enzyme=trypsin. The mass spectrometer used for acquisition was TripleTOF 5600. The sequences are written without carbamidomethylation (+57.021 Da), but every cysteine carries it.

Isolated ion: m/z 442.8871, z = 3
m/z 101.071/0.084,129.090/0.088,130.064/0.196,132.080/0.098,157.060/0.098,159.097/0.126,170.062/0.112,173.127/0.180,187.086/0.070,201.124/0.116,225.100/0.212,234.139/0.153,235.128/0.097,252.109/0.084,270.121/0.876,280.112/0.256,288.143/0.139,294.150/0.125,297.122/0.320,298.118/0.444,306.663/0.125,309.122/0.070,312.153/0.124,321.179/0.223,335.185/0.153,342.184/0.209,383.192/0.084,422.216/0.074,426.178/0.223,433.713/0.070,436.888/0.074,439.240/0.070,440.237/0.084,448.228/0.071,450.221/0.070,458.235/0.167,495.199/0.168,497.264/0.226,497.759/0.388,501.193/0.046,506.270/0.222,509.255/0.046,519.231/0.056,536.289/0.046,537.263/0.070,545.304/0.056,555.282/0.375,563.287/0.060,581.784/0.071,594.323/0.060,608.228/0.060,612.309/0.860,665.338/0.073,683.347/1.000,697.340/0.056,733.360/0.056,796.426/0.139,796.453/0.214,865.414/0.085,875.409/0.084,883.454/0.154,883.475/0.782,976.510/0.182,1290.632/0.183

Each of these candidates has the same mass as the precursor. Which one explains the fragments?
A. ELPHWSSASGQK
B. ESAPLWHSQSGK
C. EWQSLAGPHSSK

Answer: C
Matched b and y fragment ions: 0 for A, 0 for B and 10 for C.

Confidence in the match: 0.99
Assigned peaks: y7 at 683.347, y6 at 612.309, b2-H2O at 298.118, y10-NH3++ at 497.759, y5 at 555.282, y10-H2O++ at 497.264, y3 at 321.179, b3-H2O at 426.178, y10++ at 506.270, internal-HS at 225.100, y7++ at 342.184, internal-SL-CO at 173.127, y4 at 458.235, y9 at 883.454, y8 at 796.426, y6++ at 306.663, internal-SL at 201.124, imm. Q at 101.071, p-H2O+++ at 436.888, y7-H2O at 665.338, b6-H2O at 697.340